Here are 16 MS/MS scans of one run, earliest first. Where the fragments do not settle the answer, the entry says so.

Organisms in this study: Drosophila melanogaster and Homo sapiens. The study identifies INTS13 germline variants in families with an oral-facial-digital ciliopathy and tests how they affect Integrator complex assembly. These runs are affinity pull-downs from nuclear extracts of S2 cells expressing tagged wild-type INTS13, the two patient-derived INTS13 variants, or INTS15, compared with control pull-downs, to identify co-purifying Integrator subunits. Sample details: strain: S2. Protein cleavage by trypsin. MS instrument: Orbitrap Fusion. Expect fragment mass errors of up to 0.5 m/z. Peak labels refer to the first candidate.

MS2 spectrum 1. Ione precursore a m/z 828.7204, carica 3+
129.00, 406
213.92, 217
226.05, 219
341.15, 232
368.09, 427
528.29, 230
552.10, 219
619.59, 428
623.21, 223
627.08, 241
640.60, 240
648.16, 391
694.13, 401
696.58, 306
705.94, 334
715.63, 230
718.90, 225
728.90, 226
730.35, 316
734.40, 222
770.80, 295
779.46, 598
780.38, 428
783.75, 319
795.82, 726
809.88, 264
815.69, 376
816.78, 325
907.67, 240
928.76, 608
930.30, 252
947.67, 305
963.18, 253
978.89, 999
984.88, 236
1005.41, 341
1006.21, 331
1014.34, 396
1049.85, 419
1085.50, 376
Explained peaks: 648.16 (y6) | 705.94 (y14^2) | 928.76 (y19^2) | 619.59 (y19^3) | 978.89 (y20^2 +T) | 1014.34 (y21^2 +A) | 1049.85 (y22^2 +A) | 1085.50 (y23^2 +A) | 213.92 (b3 +AAA) | 528.29 (b7) | 730.35 (b9 +TT) | 715.63 (b17-18^2)
Shortlist: {"AAATAAATTDAASGN[Deamidated]SNSSSKPSTSTR": 0.60, "AAATAAATTDAASGNSN[Deamidated]SSSKPSTSTR": 0.25}

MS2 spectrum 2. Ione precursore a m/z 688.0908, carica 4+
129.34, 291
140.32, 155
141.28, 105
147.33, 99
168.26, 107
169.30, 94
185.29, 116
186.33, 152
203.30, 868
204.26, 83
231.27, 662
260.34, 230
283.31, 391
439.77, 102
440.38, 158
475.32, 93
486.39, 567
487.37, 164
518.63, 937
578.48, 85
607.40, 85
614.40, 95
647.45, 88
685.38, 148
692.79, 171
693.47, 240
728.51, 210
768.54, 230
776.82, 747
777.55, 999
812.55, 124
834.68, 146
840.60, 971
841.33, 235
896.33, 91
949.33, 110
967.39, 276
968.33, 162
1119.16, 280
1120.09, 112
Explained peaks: 147.33 (y1 +K) | 260.34 (y2 +I) | 486.39 (y4 +PE) | 614.40 (y5 +K) | 685.38 (y6 +A) | 728.51 (y14^2) | 776.82 (y15^2 +P) | 518.63 (y15^3) | 812.55 (y16^2 +A) | 1119.16 (y23^2) | 840.60 (y26^3 +PGK) | 231.27 (b2 +TE) | 203.30 (a2) | 487.37 (y4 M+1)
Shortlist: {"TEPGKPGAVDSSAPAGGNQNNN[Deamidated]AKPEIK": 0.30, "TEPGKPGAVDSSAPAGGN[Deamidated]QNNNAKPEIK": 0.25, "TEPGKPGAVDSSAPAGGNQN[Deamidated]NNAKPEIK": 0.15, "TEPGKPGAVDSSAPAGGNQNN[Deamidated]NAKPEIK": 0.10}

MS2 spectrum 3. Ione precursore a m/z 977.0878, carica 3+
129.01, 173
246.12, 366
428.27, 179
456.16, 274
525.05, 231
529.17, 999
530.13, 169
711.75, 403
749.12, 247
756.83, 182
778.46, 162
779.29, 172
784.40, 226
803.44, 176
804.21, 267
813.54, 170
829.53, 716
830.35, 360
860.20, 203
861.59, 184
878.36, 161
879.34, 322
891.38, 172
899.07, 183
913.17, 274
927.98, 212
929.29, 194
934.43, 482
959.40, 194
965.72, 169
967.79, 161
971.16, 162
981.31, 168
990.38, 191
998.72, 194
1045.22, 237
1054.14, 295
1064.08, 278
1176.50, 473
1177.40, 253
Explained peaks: 246.12 (y2 +VK) | 529.17 (y5 +PAD) | 829.53 (y8 +AND) | 711.75 (y14^2) | 804.21 (y16^2 +PS) | 891.38 (y18^2 +SS) | 998.72 (y20^2 +QS) | 1064.08 (y21^2 +M) | 1176.50 (y23^2 +PQ) | 129.01 (y1-18) | 934.43 (b9 or y19^2) | 971.16 (p-18^3) | 530.13 (y5 M+1) | 830.35 (y8 M+1)
Shortlist: {"SSN[Deamidated]NSSPQMQSSSPSPASSNHANDPADVK": 0.40, "SSNN[Deamidated]SSPQMQSSSPSPASSNHANDPADVK": 0.35}

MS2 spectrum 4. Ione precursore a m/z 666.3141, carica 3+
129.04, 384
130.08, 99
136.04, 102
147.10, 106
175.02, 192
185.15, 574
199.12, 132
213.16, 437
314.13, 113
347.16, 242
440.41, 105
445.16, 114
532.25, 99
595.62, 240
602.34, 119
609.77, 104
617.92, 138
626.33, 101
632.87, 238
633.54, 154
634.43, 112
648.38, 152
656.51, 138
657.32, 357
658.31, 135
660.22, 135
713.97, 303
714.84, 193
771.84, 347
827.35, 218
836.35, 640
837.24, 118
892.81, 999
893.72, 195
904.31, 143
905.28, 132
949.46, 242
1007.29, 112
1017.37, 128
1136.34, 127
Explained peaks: 175.02 (y1 +R) | 347.16 (y3 +GD) | 440.41 (y7^2) | 1007.29 (y8 +Q) | 1136.34 (y9 +E) | 632.87 (y10^2 +K) | 713.97 (y11^2 +Y) | 771.84 (y12^2 +D) | 836.35 (y13^2 +E) | 892.81 (y14^2 +I) | 595.62 (y14^3) | 949.46 (y15^2 +L) | 213.16 (b2 +VL) | 445.16 (y4-17) | 827.35 (y13-18^2) | 185.15 (a2) | 136.04 (Y immonium)
Shortlist: {"VLIEDYKEQEC[Carbamidomethyl]KN[Deamidated]GDR": 0.95}
Elemental formula: C83H133N23O32S
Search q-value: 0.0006

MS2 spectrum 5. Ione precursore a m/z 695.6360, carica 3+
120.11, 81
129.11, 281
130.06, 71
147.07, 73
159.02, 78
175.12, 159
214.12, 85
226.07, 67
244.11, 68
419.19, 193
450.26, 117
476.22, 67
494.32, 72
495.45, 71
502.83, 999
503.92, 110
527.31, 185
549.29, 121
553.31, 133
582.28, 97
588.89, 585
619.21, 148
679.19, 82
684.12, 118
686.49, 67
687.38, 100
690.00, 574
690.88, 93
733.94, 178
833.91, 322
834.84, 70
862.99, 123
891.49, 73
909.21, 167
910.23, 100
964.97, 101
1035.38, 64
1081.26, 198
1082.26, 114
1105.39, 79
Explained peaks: 175.12 (y1 +R) | 619.21 (y5) | 502.83 (y8^2 +NRD) | 588.89 (y10^2 +GD) | 833.91 (y15^2) | 891.49 (y16^2 +D) | 964.97 (y17^2 +F) | 419.19 (b3 +RFD) | 476.22 (b4 +G) | 909.21 (b8) | 1081.26 (b10 +GD) | 733.94 (b13^2 +NRD) | 862.99 (b16^2 +SGN) | 129.11 (a1) | 120.11 (F immonium) | 159.02 (W immonium) | 910.23 (b8 M+1) | 1082.26 (b10 M+1)
Shortlist: {"RFDGFGNN[Deamidated]GDNRDSGNWR": 0.98}
Elemental formula: C86H121N31O31
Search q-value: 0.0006

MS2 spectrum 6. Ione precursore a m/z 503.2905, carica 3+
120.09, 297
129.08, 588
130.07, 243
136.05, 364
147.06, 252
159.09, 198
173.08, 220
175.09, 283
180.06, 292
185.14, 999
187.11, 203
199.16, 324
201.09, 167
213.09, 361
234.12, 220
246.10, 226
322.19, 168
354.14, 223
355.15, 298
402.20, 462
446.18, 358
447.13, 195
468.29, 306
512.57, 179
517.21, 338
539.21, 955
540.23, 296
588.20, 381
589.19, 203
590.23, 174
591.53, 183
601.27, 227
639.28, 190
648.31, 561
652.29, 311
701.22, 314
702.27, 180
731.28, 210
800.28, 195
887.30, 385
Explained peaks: 175.09 (y1 +R) | 173.08 (y3^2 +GL) | 402.20 (y4 +G) | 517.21 (y5 +N[Deamidated]) | 588.20 (y6 +A) | 701.22 (y7 +L) | 800.28 (y8 +V) | 887.30 (y9 +S) | 512.57 (y10^2 +H) | 648.31 (y13^2 +IGT) | 213.09 (b2 +VI) | 639.28 (y13-18^2) | 185.14 (a2) | 355.15 (b7^2 or a4) | 702.27 (y7 M+1)
Shortlist: {"VIIGTHSVLAN[Deamidated]GGLR": 0.99}
Elemental formula: C66H114N20O20
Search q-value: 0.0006

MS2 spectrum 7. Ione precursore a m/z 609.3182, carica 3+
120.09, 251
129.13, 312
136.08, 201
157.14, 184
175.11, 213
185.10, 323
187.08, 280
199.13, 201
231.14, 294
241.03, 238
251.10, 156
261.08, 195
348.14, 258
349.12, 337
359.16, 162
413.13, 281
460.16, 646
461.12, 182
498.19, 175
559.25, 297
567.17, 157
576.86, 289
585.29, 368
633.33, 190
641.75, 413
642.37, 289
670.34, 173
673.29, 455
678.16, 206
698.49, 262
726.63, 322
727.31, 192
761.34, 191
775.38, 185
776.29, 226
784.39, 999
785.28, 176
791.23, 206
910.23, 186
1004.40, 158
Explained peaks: 175.11 (y1 +R) | 359.16 (y3 +AL) | 460.16 (y4 +T) | 559.25 (y5 +V) | 673.29 (y6 +N) | 585.29 (y10^2) | 641.75 (y11^2 +I) | 698.49 (y12^2 +L) | 726.63 (y13^2 +G) | 784.39 (y14^2 +N[Deamidated]) | 498.19 (y9-18^2) | 775.38 (y14-18^2) | 241.03 (b2-18) | 413.13 (b4-18) | 231.14 (a2 or y4^2) | 461.12 (y4 M+1)
Shortlist: {"EEN[Deamidated]GLIRDPQNVTALR": 0.90}
Elemental formula: C76H128N24O28
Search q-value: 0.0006

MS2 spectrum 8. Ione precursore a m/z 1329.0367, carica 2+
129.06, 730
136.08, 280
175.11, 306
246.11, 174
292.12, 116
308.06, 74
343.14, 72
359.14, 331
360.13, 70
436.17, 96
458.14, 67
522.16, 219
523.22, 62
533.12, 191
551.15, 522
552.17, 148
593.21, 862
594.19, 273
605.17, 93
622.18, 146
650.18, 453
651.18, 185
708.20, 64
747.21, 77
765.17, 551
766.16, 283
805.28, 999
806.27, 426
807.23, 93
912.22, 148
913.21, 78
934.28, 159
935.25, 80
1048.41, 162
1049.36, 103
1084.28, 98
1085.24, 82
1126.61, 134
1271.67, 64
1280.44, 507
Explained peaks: 175.11 (y1 +R) | 246.11 (y2 +A) | 359.14 (y3 +L) | 522.16 (y4 +Y) | 593.21 (y5 +A) | 708.20 (y6 +D) | 805.28 (y7 +P) | 934.28 (y8 +E) | 1048.41 (y9 +N) | 308.06 (b3 +SGY) | 436.17 (b4 +K) | 551.15 (b5 +D) | 650.18 (b6 +V) | 765.17 (b7 +D) | 912.22 (b8 +F) | 1084.28 (b10 +GD) | 1126.61 (y20-98^2) | 533.12 (b5-18) | 747.21 (b7-18) | 622.18 (a6) | 1280.44 (p-98^2) | 136.08 (Y immonium) | 360.13 (y3 M+1) | 552.17 (b5 M+1) | 594.19 (y5 M+1) | 651.18 (b6 M+1) | 766.16 (b7 M+1) | 806.27 (y7 M+1) | 913.21 (b8 M+1) | 935.25 (y8 M+1) | 1049.36 (y9 M+1) | 1085.24 (b10 M+1)
Shortlist: {"SGYKDVDFGDS[Phospho]DNENEPDAYLAR": 0.95}
Elemental formula: C109H158N29O47P

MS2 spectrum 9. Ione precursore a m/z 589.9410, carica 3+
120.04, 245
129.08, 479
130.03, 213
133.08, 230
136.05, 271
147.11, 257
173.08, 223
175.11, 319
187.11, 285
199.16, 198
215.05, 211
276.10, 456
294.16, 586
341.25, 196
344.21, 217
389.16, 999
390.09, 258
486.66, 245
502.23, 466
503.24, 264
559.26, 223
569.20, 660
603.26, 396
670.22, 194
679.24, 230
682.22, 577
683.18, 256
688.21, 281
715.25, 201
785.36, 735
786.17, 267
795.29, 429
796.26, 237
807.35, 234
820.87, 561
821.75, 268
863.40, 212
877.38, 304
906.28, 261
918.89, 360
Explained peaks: 147.11 (y1 +K) | 294.16 (y2 +F) | 569.20 (y4 +C[Carbamidomethyl]D) | 682.22 (y5 +I) | 795.29 (y6 +L) | 187.11 (b3^2 +C[Carbamidomethyl]PD) | 715.25 (b6 +KDV) | 486.66 (b8^2 +EQ) | 129.08 (y1-18) | 276.10 (y2-18) | 133.08 (a1) | 120.04 (F immonium) | 683.18 (y5 M+1) | 796.26 (y6 M+1)
Shortlist: {"C[Carbamidomethyl]PDKDVEQLIC[Carbamidomethyl]DFK as its M+1 isotope": 0.85}
Elemental formula: C75H119N19O26S2
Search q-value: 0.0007

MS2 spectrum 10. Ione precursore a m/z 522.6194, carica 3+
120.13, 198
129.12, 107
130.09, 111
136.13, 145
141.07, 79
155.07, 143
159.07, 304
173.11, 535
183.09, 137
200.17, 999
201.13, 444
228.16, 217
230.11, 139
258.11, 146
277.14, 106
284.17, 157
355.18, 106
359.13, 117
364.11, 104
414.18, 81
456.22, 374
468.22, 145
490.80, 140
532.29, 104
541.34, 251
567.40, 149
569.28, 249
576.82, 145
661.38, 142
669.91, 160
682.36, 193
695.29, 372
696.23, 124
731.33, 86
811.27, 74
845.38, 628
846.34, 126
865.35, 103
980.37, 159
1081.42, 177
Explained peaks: 284.17 (y2 +HK) | 355.18 (y3 +A) | 468.22 (y4 +L) | 567.40 (y5 +V) | 695.29 (y7 +GA) | 865.35 (y9 +GI) | 980.37 (y10 +N[Deamidated]) | 490.80 (y10^2) | 1081.42 (y11 +T) | 541.34 (y11^2) | 576.82 (y12^2 +A) | 669.91 (y13^2 +W) | 228.16 (b2 +NI) | 414.18 (b3 +W) | 129.12 (y1-18) | 130.09 (y1-17) | 532.29 (y11-18^2) | 569.28 (b5-17) | 200.17 (a2) | 159.07 (W immonium) | 696.23 (y7 M+1)
Shortlist: {"NIWATN[Deamidated]GIGAVLAHK": 0.98}
Elemental formula: C71H112N20O20
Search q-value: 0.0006

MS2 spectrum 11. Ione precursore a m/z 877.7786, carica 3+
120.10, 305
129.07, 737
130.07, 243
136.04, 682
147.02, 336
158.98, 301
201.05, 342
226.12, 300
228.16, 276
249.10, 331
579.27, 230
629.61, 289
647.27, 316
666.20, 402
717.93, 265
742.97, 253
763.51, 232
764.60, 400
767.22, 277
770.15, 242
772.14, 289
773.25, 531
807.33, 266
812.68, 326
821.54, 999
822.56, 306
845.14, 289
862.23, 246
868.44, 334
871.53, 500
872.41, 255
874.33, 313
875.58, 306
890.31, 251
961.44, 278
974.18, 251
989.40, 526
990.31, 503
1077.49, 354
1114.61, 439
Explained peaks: 147.02 (y1 +K) | 666.20 (y5) | 767.22 (y6 +T) | 647.27 (y10^2) | 773.25 (y13^2 +PPG) | 821.54 (y14^2 +P) | 226.12 (b2 +KP) | 890.31 (b7) | 989.40 (b8 +V) | 742.97 (b13^2) | 807.33 (b14^2 +E) | 129.07 (y1-18) | 974.18 (b17-18^2) | 961.44 (a8) | 120.10 (F immonium) | 136.04 (Y immonium) | 158.98 (W immonium)
Shortlist: {"KPSLYWDVPPPGFEHITPMQYK as its M+1 isotope": 0.99}
Elemental formula: C126H180N28O32S
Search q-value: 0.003

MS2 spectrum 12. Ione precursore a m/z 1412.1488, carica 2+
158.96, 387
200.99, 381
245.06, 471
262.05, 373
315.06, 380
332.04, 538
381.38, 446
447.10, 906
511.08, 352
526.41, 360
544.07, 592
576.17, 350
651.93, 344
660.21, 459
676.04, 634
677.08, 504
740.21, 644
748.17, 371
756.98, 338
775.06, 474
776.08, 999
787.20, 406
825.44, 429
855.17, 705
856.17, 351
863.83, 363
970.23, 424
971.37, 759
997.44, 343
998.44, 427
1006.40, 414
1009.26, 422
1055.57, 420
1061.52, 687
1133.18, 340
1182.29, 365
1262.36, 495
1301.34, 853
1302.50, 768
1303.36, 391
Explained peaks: 332.04 (y3 +GQK) | 447.10 (y4 +N[Deamidated]) | 576.17 (y5 +E) | 776.08 (y7 +TV) | 1006.40 (y9 +TE) | 1301.34 (y12 +PPT) | 676.04 (b6) | 775.06 (b7 +V) | 158.96 (W immonium) | 1302.50 (y12 M+1)
Shortlist: {"SSWADEVELDYGGLPPTTETVEN[Deamidated]GQK": 0.90}
Elemental formula: C122H183N29O48
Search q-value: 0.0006

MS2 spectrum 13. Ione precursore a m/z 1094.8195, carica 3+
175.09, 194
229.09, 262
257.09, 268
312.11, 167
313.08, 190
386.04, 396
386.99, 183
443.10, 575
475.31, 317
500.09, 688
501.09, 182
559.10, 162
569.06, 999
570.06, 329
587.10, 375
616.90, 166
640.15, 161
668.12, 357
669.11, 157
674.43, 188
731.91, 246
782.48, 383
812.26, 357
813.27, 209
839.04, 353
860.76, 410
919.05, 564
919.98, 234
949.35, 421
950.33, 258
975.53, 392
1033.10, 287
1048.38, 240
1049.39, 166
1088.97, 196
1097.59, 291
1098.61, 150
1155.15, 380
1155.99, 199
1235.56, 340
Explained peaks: 175.09 (y1 +R) | 312.11 (y2 +H) | 812.26 (y7) | 949.35 (y8 +H) | 475.31 (y8^2) | 1048.38 (y9 +V) | 616.90 (y11^2 +AI) | 674.43 (y12^2 +D) | 782.48 (y14^2 +TD) | 839.04 (y15^2 +L) | 919.05 (y16^2 +C[Carbamidomethyl]) | 975.53 (y17^2 +L) | 1033.10 (y18^2 +D) | 1097.59 (y19^2 +E) | 1155.15 (y20^2 +D) | 1235.56 (y21^2 +C[Carbamidomethyl]) | 257.09 (b2 +C[Pyro-carbamidomethyl]L) | 386.04 (b3 +E) | 443.10 (b4 +G) | 500.09 (b5 +G) | 587.10 (b6 +S) | 860.76 (b15^2) | 229.09 (a2) | 559.10 (a6) | 731.91 (y13^2 or y19^3) | 501.09 (b5 M+1) | 813.27 (y7 M+1) | 950.33 (y8 M+1) | 1049.39 (y9 M+1)
Shortlist: {"C[Pyro-carbamidomethyl]LEGGSVQC[Carbamidomethyl]DEDLC[Carbamidomethyl]LTDDAIVHSVNSIHR": 0.75}

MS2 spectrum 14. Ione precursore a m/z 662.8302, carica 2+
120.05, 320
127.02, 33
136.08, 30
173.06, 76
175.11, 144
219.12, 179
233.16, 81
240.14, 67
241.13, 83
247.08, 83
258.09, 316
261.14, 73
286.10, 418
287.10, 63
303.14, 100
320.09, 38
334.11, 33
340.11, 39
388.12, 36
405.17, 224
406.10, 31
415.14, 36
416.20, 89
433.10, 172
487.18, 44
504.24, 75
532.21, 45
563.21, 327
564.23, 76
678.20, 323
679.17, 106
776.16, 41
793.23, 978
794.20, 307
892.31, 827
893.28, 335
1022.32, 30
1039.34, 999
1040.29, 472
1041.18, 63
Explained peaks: 175.11 (y1 +R) | 303.14 (y2 +Q) | 416.20 (y3 +L) | 563.21 (y4 +F) | 678.20 (y5 +D) | 793.23 (y6 +D) | 892.31 (y7 +V) | 1039.34 (y8 +F) | 173.06 (b2 +N[Deamidated]G) | 286.10 (b3 +I) | 433.10 (b4 +F) | 532.21 (b5 +V) | 776.16 (y6-17) | 388.12 (y6-18^2) | 415.14 (b4-18) | 258.09 (a3) | 405.17 (a4) | 504.24 (a5) | 120.05 (F immonium) | 564.23 (y4 M+1) | 679.17 (y5 M+1) | 794.20 (y6 M+1) | 893.28 (y7 M+1) | 1040.29 (y8 M+1)
Shortlist: {"N[Deamidated]GIFVDDFLQR": 0.98}
Elemental formula: C60H89N15O19
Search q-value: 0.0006

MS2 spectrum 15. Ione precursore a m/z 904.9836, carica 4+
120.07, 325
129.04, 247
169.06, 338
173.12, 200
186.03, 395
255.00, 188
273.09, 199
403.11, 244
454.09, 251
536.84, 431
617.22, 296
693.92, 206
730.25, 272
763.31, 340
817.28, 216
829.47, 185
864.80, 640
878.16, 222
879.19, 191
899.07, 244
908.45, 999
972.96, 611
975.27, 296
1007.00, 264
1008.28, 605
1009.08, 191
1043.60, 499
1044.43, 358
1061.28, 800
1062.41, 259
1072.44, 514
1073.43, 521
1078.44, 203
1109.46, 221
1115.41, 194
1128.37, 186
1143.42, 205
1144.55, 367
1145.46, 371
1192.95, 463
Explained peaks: 763.31 (y6) | 878.16 (y7 +D) | 975.27 (y8 +P) | 1072.44 (y9 +P) | 536.84 (y9^2) | 1143.42 (y10 +A) | 972.96 (y17^2) | 1192.95 (y22^2) | 186.03 (b2 +GQ) | 273.09 (b3 +S) | 617.22 (b12^2) | 693.92 (b14^2 +PG) | 129.04 (y1-18) | 255.00 (b3-18) | 1115.41 (y20^2 or y31^3) | 1144.55 (y21^2 or y32^3) | 120.07 (F immonium)
Shortlist: {"GQSLNVNGLVHIPGLGDFQLSQVVAPPDPYKLDK as its M+1 isotope": 0.60, "GQSLNVN[Deamidated]GLVHIPGLGDFQLSQVVAPPDPYKLDK": 0.25, "GQSLN[Deamidated]VNGLVHIPGLGDFQLSQVVAPPDPYKLDK": 0.05}

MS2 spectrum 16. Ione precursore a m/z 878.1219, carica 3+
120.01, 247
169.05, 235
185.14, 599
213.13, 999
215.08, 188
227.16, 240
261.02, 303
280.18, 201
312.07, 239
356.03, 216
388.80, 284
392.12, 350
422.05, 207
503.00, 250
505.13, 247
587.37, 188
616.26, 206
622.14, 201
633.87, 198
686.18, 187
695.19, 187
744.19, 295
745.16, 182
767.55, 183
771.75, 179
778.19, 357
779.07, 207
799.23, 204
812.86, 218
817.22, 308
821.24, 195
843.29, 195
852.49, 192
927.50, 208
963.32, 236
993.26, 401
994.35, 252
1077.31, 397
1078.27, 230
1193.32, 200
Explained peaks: 261.02 (y2 +NK) | 392.12 (y3 +M) | 505.13 (y4 +I) | 778.19 (y7 +GSE) | 963.32 (y9 +NA) | 1077.31 (y10 +N) | 213.13 (b2 +LV) | 312.07 (b3 +V) | 616.26 (y5-18) | 185.14 (a2) | 927.50 (b16^2 or b8) | 120.01 (F immonium) | 779.07 (y7 M+1) | 1078.27 (y10 M+1)
Shortlist: {"LVVPEEFLQIC[Carbamidomethyl]LLNNAGSEIMNK as its M+1 isotope": 0.90}
Elemental formula: C116H191N29O36S2
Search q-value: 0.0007